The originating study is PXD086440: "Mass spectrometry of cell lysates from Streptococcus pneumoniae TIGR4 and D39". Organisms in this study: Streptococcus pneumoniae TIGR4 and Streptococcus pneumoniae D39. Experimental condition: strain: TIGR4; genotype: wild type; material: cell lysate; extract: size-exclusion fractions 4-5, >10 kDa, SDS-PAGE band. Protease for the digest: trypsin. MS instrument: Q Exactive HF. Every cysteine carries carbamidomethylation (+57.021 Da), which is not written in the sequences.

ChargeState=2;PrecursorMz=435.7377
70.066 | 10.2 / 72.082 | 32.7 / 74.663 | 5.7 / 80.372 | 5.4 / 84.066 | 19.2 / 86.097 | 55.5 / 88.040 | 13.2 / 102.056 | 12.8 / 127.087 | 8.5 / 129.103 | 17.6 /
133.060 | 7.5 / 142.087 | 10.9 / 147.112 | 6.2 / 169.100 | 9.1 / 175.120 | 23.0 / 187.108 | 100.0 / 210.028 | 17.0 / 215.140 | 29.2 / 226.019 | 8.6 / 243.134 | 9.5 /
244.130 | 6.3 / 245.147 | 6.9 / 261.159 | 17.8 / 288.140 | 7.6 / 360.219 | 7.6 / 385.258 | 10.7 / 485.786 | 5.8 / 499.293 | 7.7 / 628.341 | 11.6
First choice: LEENPLR (confidence 95%)
Modified residues: none | Theoretical neutral mass: 869.4607 Da | Bonds covered: 4 of 6 | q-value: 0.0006 | Taxon: Streptococcus pneumoniae
Fragment ions:
imm P	70.066
imm L/I	86.097
imm E	102.056
y1	175.120
a2	215.140
b2	243.134
y3	385.258
y4	499.293
y5	628.341